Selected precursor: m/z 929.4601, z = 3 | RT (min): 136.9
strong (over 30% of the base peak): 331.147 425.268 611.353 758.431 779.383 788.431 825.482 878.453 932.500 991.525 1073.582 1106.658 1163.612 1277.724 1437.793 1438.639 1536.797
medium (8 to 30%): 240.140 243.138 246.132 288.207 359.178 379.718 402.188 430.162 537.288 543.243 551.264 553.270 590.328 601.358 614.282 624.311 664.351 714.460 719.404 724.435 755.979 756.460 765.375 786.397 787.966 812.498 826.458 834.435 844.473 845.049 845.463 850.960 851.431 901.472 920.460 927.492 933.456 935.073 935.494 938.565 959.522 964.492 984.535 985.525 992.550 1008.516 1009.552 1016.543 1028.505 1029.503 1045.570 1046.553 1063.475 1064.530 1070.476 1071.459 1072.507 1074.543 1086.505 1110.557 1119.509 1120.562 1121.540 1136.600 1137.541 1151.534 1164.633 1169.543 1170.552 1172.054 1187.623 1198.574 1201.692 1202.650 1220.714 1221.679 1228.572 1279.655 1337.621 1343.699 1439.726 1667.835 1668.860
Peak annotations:
288.21,y2
331.15,b3
425.27,y3
611.35,y4
724.44,y5
825.48,y6
834.44,y15^2
927.49,y16^2
938.57,y7
1028.51,y18^2
1106.66,y9
1119.51,b10
1172.05,y21^2
1220.71,y11
1277.72,y12
1536.80,y14
1667.84,y15
First choice: IGC[Carbamidomethyl]LATDSDWMVC[Carbamidomethyl]GGGPALTLWHLR (99%)
Modifications: carbamidomethylation on C3 and carbamidomethylation on C13 | Chemical formula: C122H188N34O35S3 | Error: +16.0 ppm | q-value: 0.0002 | Protein: THO complex subunit 6 (THOC6, Q86W42) | Residues: 223-247 | Observed mass: 2785.358 Da

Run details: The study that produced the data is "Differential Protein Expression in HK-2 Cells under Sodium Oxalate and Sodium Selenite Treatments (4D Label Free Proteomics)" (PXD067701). Biological source: Homo sapiens. Sample conditions: strain: HK-2; material: cells; treatment: sodium oxalate. The peptides result from digestion with trypsin. Instrument and fragmentation method: Q Exactive, HCD.